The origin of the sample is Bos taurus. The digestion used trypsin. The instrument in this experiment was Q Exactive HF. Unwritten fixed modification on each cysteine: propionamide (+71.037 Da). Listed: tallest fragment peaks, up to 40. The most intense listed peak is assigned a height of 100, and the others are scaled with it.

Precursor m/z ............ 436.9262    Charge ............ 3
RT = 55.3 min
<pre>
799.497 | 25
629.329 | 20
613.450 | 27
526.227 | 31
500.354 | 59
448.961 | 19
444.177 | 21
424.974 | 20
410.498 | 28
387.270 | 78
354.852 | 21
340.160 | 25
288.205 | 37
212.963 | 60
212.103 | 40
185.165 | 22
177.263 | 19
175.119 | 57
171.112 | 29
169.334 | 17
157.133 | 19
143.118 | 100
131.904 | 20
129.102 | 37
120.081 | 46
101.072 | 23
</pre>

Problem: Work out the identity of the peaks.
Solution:
- 143.118: a2
- 387.270: y3
- 500.354: y4
- 175.119: y1
- 212.103: int. PN
- 288.205: y2
- 526.227: int. PNQGE
- 171.112: b2
- 613.450: y5
- 799.497: y7
- 340.160: int. PNQ
- 101.072: immonium Q

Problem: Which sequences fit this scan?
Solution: AVPNQGEILVIR (99%)

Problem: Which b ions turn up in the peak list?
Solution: b2.

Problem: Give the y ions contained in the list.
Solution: y1, y2, y3, y4, y5 and y7.